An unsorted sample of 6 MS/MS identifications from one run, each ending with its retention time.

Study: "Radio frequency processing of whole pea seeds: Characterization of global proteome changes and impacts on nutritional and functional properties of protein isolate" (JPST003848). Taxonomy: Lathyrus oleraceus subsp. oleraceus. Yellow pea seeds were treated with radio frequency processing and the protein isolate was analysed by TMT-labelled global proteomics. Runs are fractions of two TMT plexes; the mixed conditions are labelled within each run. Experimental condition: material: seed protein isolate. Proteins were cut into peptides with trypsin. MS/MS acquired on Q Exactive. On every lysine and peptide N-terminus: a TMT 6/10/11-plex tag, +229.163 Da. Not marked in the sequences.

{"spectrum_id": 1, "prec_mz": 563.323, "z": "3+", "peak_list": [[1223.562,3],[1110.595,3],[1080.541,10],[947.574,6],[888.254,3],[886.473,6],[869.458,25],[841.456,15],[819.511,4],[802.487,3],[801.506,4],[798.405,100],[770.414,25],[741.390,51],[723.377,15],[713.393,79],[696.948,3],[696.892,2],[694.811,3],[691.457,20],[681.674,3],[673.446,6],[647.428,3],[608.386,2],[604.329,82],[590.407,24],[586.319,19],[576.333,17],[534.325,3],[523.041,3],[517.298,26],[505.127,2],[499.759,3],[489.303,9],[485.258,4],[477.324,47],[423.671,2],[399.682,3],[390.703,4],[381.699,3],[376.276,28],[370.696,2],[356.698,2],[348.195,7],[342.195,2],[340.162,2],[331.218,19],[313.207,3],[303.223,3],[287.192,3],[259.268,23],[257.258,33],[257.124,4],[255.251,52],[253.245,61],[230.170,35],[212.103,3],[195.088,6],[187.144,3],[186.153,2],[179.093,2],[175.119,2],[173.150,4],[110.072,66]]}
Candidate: TWSHGAQTLTK (near certain, 99%)
Explained peaks:
376.276 → y1+
477.324 → y2+
590.407 → y3+
691.457 → y4+
819.511 → y5+
947.574 → y7+
331.218 → b1+
517.298 → b2+
604.329 → b3+
741.390 → b4+
798.405 → b5+
287.192 → y3-NH3++
673.446 → y4-H2O+
801.506 → y5-H2O+
802.487 → y5-NH3+
586.319 → b3-H2O+
723.377 → b4-H2O+
390.703 → b5-H2O++
1080.541 → b8-H2O+
303.223 → a1+
489.303 → a2+
576.333 → a3+
713.393 → a4+
770.414 → a5+
195.088 → int. HG
257.124 → int. GAQ
110.072 → imm H
230.170 → whole tag
Recorded at 36.1 min

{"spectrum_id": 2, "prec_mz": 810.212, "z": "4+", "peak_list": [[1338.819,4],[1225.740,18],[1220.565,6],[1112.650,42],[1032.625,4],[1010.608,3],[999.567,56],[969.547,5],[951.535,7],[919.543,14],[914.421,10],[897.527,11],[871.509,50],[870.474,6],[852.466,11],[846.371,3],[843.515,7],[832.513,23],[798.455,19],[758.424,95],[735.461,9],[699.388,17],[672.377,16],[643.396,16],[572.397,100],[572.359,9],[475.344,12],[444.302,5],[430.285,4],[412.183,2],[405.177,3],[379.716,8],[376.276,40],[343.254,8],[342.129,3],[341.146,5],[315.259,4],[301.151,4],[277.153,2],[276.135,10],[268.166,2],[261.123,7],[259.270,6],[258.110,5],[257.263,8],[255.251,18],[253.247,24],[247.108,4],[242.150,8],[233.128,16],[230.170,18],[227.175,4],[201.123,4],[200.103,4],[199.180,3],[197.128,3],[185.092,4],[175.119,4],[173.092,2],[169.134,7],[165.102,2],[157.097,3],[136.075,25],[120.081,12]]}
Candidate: ITQADIQLLLFQETAQYLSPYPVK (near certain, 99%)
Explained peaks:
376.276 → y1+
475.344 → y2+
572.397 → y3+
735.461 → y4+
832.513 → y5+
919.543 → y6+
1032.625 → y7+
699.388 → y22++++
343.254 → b1+
444.302 → b2+
572.359 → b3+
643.396 → b4+
758.424 → b5+
871.509 → b6+
999.567 → b7+
1112.650 → b8+
1225.740 → b9+
1338.819 → b10+
315.259 → a1+
843.515 → a6+
157.097 → int. SP-CO
169.134 → int. PV-CO
173.092 → int. TA
185.092 → int. SP
197.128 → int. PV
199.180 → int. LL-CO
200.103 → int. QA
201.123 → int. LS
227.175 → int. LL
233.128 → int. PY-CO
242.150 → int. IQ
258.110 → int. QE
261.123 → int. PY
276.135 → int. FQ
277.153 → int. YL
301.151 → int. TQA
405.177 → int. FQE
120.081 → imm F
136.075 → imm Y
230.170 → whole tag
Recorded at 102.1 min

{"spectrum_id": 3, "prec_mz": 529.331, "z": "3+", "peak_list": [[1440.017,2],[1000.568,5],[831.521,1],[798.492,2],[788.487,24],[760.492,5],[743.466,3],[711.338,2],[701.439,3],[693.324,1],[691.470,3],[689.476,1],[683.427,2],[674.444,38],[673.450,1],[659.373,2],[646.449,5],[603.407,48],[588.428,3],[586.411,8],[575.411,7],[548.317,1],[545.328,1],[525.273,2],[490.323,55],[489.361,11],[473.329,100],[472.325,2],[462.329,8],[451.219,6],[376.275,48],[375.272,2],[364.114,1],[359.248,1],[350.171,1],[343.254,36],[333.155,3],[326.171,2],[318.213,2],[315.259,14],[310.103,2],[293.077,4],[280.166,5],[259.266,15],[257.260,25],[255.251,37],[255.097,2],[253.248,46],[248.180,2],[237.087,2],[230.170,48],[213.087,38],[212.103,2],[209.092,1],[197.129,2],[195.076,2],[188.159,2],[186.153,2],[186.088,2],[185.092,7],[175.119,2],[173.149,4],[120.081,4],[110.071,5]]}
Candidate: LFLANPDLPK (near certain, 98%)
Explained peaks:
376.275 → y1+
473.329 → y2+
586.411 → y3+
701.439 → y4+
798.492 → y5+
343.254 → b1+
490.323 → b2+
603.407 → b3+
674.444 → b4+
788.487 → b5+
1000.568 → b7+
359.248 → y1-NH3+
683.427 → y4-H2O+
315.259 → a1+
462.329 → a2+
575.411 → a3+
646.449 → a4+
760.492 → a5+
185.092 → int. PD-CO
186.088 → int. AN
212.103 → int. NP
213.087 → int. PD
326.171 → int. PDL
120.081 → imm F
230.170 → whole tag
Recorded at 69.0 min

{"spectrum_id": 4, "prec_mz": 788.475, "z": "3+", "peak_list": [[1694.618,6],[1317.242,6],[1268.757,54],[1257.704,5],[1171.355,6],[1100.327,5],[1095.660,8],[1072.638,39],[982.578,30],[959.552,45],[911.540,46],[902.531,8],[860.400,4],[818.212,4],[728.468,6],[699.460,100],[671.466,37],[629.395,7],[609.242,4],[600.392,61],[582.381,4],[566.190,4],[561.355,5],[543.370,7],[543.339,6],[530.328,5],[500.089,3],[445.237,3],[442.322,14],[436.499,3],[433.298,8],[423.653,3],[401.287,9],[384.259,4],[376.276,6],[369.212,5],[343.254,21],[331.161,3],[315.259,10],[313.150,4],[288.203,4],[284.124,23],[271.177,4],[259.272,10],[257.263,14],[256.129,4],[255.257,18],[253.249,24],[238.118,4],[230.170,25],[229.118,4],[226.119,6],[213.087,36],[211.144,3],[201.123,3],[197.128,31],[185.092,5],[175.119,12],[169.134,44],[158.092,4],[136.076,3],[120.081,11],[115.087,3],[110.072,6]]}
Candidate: IVTGVPDAIPVIGSSVVELLR (near certain, 99%)
Explained peaks:
175.119 → y1+
288.203 → y2+
401.287 → y3+
530.328 → y4+
629.395 → y5+
728.468 → y6+
902.531 → y8+
959.552 → y9+
1072.638 → y10+
1268.757 → y12+
343.254 → b1+
442.322 → b2+
543.370 → b3+
600.392 → b4+
699.460 → b5+
911.540 → b7+
982.578 → b8+
1095.660 → b9+
158.092 → y1-NH3+
271.177 → y2-NH3+
384.259 → y3-NH3+
582.381 → b4-H2O+
315.259 → a1+
671.466 → a5+
169.134 → int. VP-CO
185.092 → int. PD-CO
197.128 → int. VP
201.123 → int. VT
211.144 → int. IP
213.087 → int. PD
229.118 → int. VE
284.124 → int. PDA
331.161 → int. GSSV
230.170 → whole tag
Recorded at 100.1 min

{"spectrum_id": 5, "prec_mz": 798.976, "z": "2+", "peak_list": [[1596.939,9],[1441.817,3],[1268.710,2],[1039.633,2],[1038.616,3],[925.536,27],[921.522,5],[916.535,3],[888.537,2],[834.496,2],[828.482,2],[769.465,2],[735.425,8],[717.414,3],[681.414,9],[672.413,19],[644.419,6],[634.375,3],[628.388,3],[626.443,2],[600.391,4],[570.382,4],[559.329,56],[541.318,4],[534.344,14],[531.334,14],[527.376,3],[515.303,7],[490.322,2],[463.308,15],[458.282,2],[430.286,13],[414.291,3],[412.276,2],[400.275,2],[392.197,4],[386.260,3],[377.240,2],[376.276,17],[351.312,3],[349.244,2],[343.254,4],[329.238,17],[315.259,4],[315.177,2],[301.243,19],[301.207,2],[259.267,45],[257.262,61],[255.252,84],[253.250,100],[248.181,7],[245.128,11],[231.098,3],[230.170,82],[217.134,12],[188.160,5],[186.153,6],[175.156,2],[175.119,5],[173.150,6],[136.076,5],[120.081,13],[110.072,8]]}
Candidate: VTELPFFASK (near certain, 99%)
Explained peaks:
376.276 → y1+
463.308 → y2+
534.344 → y3+
681.414 → y4+
828.482 → y5+
925.536 → y6+
1038.616 → y7+
1268.710 → y9+
329.238 → b1+
430.286 → b2+
559.329 → b3+
672.413 → b4+
769.465 → b5+
916.535 → b6+
412.276 → b2-H2O+
541.318 → b3-H2O+
301.243 → a1+
531.334 → a3+
644.419 → a4+
888.537 → a6+
1596.939 → precursor+
392.197 → int. PFF
120.081 → imm F
230.170 → whole tag
Recorded at 72.9 min

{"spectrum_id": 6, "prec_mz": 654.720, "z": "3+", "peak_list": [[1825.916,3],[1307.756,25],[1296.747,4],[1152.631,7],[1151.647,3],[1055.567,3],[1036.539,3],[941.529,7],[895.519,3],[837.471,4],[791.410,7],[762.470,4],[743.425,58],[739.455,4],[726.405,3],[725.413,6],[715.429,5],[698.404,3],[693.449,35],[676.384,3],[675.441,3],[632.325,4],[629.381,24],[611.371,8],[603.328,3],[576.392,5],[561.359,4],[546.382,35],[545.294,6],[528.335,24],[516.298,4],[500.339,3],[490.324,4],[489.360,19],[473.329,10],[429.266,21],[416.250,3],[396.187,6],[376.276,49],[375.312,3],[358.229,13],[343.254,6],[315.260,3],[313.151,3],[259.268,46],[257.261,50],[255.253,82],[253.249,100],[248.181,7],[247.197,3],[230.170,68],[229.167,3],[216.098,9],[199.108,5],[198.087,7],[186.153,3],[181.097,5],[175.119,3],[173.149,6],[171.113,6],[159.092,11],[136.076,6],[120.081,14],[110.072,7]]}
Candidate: QAVTNPTNTLFGIK (near certain, 99%)
Explained peaks:
376.276 → y1+
489.360 → y2+
546.382 → y3+
693.449 → y4+
358.229 → b1+
429.266 → b2+
528.335 → b3+
629.381 → b4+
743.425 → b5+
941.529 → b7+
1055.567 → b8+
675.441 → y4-H2O+
611.371 → b4-H2O+
725.413 → b5-H2O+
726.405 → b5-NH3+
500.339 → a3+
715.429 → a5+
313.151 → int. TNP
120.081 → imm F
230.170 → whole tag
Recorded at 63.5 min